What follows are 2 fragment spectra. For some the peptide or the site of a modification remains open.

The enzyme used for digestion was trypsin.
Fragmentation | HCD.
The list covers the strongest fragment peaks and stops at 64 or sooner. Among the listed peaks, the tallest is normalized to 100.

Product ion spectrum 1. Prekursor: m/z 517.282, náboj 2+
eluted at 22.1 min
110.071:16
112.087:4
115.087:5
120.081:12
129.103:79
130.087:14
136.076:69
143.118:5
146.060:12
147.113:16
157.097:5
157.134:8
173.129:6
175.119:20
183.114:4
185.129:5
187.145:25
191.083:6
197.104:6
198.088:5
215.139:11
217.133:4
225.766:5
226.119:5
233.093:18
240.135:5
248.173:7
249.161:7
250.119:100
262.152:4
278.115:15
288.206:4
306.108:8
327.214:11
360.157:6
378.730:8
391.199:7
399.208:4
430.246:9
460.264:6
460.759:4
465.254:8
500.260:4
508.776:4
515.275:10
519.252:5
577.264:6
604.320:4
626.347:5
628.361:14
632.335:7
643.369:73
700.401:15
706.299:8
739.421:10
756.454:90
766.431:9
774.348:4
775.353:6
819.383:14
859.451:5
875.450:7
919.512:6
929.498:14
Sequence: NYIGRPWK (confidence 50%) / NYLGRPWK (confidence 50%)
The sequence fits with Ile and with Leu.
Neutral mass: 1032.549 Da
Peak assignments (first sequence): 250.119 a2, 756.454 y6, 129.103 y1-18, 643.369 y5, 136.076 Imm-Y, 147.113 y1, 278.115 b2, 130.087 y1-17, 327.214 IGR internal, 739.421 y6-17, 430.246 y3, 378.730 y6^2+, 391.199 b3, 460.264 y7^2+, 919.512 y7, 626.347 y5-17, 508.776 precursor-17^2+, 112.087 Imm-R-17, 604.320 b5

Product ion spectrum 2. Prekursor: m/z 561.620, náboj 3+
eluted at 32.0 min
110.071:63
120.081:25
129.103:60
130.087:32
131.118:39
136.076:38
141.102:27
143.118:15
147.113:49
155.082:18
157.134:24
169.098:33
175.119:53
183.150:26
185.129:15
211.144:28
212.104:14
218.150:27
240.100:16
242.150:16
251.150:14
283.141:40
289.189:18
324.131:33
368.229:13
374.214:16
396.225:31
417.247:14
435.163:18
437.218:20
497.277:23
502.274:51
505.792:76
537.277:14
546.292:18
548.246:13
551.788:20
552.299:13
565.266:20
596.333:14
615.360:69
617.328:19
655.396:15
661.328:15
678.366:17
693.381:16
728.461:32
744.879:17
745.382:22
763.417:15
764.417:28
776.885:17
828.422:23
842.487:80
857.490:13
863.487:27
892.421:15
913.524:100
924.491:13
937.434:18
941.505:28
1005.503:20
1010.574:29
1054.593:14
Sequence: IQDAHLLM[Oxidation]QAEQAAK (confidence 65%) / LQDAHLLM[Oxidation]QAEQAAK (confidence 30%)
The sequence fits with Ile and with Leu.
Neutral mass: 1681.838 Da
Peak assignments (first sequence): 110.071 Imm-H, 129.103 y1-18, 502.274 LLM[Oxidation]Q internal, 147.113 y1, 283.141 b5^2+, 324.131 DAH internal, 130.087 y1-17, 396.225 b7^2+, 941.505 y9-64, 218.150 y2, 828.422 y8-64, 745.382 y7, 1005.503 y9, 437.218 DAHL internal, 617.328 y6, 289.189 y3, 546.292 y5, 678.366 b6, 776.885 y14-17^2+, 374.214 LLM[Oxidation] internal, 242.150 b2, 892.421 y8, 661.328 b6-17, 1054.593 y10-64, 417.247 y4, 548.246 b5-17